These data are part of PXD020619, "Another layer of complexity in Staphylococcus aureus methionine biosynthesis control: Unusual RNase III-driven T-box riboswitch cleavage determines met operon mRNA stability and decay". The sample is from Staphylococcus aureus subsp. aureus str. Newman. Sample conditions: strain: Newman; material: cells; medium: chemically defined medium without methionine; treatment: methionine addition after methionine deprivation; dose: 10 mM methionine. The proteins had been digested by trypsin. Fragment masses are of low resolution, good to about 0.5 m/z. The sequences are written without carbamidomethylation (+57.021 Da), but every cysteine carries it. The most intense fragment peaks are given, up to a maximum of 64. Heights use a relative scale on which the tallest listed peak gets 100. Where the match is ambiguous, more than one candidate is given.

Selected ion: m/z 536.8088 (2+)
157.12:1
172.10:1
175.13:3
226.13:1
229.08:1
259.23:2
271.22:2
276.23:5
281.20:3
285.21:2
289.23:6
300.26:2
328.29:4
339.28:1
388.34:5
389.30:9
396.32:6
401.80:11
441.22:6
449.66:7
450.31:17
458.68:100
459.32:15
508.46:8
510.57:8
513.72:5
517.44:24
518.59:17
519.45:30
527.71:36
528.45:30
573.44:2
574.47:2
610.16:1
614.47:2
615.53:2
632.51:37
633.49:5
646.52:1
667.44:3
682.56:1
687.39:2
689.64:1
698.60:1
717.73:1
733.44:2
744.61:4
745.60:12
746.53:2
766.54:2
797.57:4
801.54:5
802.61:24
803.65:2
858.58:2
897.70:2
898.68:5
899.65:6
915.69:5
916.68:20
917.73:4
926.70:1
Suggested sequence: GVNGIDKITR
Estimated confidence: secure
Other contenders: -
Formula: C45H81N15O15; Theoretical neutral mass: 1071.6037 Da; Mass error: -0.6 ppm; Matched intensity: 61%; Backbone bonds with an ion: 9 of 9; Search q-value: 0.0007; Neutral mass: 1071.603 Da
Peak labels: y1 175.13 | y2 276.23 | y3 389.30 | y4 517.44 | y5 632.51 | y6 745.60 | y7 802.61 | y7^2+ 401.80 | y8 916.68 | y8^2+ 458.68 | y9^2+ 508.46 | b4 328.29 | b5 441.22 | b8 797.57 | y8-17 899.65 | b7-17 667.44 | p-18^2+ 527.71 | y5 isotope 633.49 | y6 isotope 746.53 | y7 isotope 803.65 | y8 isotope 917.73